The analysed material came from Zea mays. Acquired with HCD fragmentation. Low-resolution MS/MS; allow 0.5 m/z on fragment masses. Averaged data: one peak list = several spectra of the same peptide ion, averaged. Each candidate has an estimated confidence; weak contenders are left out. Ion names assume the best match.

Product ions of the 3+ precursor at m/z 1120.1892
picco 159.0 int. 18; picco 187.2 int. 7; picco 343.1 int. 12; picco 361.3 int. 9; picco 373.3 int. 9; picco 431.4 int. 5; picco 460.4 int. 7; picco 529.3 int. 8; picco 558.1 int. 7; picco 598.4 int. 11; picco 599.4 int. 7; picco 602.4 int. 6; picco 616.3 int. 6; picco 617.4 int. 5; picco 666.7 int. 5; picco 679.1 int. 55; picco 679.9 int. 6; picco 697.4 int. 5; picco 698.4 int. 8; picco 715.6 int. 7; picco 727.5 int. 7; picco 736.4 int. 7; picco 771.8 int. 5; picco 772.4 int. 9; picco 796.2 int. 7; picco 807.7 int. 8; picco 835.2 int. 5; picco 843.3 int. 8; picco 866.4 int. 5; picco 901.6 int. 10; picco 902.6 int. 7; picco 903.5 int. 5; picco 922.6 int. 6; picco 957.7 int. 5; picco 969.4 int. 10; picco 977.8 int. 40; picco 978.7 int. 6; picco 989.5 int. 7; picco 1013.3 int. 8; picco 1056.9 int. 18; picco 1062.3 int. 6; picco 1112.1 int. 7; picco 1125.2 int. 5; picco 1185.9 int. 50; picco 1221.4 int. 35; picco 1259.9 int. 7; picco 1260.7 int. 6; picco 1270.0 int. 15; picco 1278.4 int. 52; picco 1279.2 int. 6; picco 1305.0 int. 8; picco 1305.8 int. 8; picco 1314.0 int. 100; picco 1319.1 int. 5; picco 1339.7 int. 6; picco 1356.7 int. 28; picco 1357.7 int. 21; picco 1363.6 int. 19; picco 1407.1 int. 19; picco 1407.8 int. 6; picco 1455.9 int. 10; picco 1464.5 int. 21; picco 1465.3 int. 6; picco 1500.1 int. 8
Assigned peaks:
- y27++, 1314.0
- y13++, 679.1
- y26++ or b27++, 1278.4
- y24++, 1185.9
- y20++, 977.8
- y25++, 1221.4
- y13, 1356.7
- y13 M+1, 1357.7
- y30++, 1464.5
- y22++, 1056.9
- Imm-W, 159.0
- y26-NH3++ or b27-NH3++, 1270.0
- b3-H2O, 343.1
- y5-H2O, 598.4
- b3, 361.3
- y3, 373.3
- y21++, 1013.3
- y31++, 1500.1
- y17++, 843.3
- y16++, 807.7
- y14++, 736.4
- y3++, 187.2
- y23-H2O++, 1112.1
- b10, 989.5
- y13-NH3, 1339.7
Matches:
* SSWADSVANAEESAPATAAAN[+0.9840]GSVATHSTSRPTR, confident
Chemical formula: C137H216N44O55
Theoretical neutral mass: 3357.5458 Da
Bonds covered: 13 of 33